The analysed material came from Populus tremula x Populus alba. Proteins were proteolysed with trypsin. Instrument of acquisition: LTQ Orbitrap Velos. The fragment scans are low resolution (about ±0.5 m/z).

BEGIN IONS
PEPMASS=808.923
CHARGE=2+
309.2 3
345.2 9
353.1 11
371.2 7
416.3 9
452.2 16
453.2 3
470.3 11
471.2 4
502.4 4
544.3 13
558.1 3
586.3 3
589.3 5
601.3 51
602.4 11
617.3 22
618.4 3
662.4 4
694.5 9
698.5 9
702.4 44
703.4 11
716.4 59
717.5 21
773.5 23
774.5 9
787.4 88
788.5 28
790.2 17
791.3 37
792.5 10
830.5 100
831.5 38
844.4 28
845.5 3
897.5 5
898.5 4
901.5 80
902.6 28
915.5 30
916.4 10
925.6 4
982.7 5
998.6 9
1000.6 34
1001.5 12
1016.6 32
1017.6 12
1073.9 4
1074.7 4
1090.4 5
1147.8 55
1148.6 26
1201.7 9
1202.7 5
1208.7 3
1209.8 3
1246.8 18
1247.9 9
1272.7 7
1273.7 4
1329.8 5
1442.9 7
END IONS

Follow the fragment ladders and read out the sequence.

The 2+ precursor at m/z 808.923 corresponds to a neutral mass of 1615.831 Da.

y ions read from the C-terminal end; the starting point is water plus a proton (19.018):
y? 345.2: +326.2 = perhaps Y + Y
y? 416.3: +71.1 = A
y? 544.3: +128.0 = K/Q
y? 601.3: +57.0 = G
y? 702.4: +101.1 = T
y? 773.5: +71.1 = A
y? 830.5: +57.0 = G
y? 901.5: +71.0 = A
y? 1000.6: +99.1 = V
y? 1147.8: +147.2 = F
y? 1246.8: +99.0 = V
MH+ - last y ion: 370.0 = a gap, not read here

b-ion ladder, read starting at the N-terminus, from a single proton (1.007):
b? 371.2: +370.2 = a gap, not read here
b? 470.3: +99.1 = V
b? 617.3: +147.0 = F
b? 716.4: +99.1 = V
b? 787.4: +71.0 = A
b? 844.4: +57.0 = G
b? 915.5: +71.1 = A
b? 1016.6: +101.1 = T
b? 1201.7: +185.1 = a gap consistent with A + N, or G + K/Q
b? 1272.7: +71.0 = A
b? 1442.9: +170.2 = a gap consistent with A + V, or G + L/I
From the last b ion to the whole peptide (MH+, less water): 155.9 = R

Sequence with mass gaps: [370.2]VFVAGATG(K/Q)A[170.2]R.

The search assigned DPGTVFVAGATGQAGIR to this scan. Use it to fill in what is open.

DPGT accounts for the 370.2 gap (calc. 370.149).
GI accounts for the 170.2 gap (calc. 170.106).
Calculated mass 1615.832 Da; observed 1615.831 Da.

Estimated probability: 99%
Labelled peaks: 345.2 (y3) | 416.3 (y4) | 544.3 (y5) | 601.3 (y6) | 702.4 (y7) | 773.5 (y8) | 830.5 (y9) | 901.5 (y10) | 1000.6 (y11) | 1147.8 (y12) | 1246.8 (y13) | 371.2 (b4) | 470.3 (b5) | 617.3 (b6) | 716.4 (b7) | 787.4 (b8) | 844.4 (b9) | 915.5 (b10) | 1016.6 (b11) | 1201.7 (b13) | 1272.7 (b14) | 1442.9 (b16) | 982.7 (y11-H2O) | 353.1 (b4-H2O) | 452.2 (b5-H2O) | 698.5 (b7-H2O) | 897.5 (b10-H2O) | 998.6 (b11-H2O) | 589.3 (a6) | 471.2 (b5 isotope) | 602.4 (y6 isotope) | 618.4 (b6 isotope) | 703.4 (y7 isotope) | 717.5 (b7 isotope) | 774.5 (y8 isotope) | 788.5 (b8 isotope) | 831.5 (y9 isotope) | 845.5 (b9 isotope) | 902.6 (y10 isotope) | 916.4 (b10 isotope) | 1001.5 (y11 isotope) | 1017.6 (b11 isotope) | 1148.6 (y12 isotope) | 1202.7 (b13 isotope) | 1247.9 (y13 isotope) | 1273.7 (b14 isotope)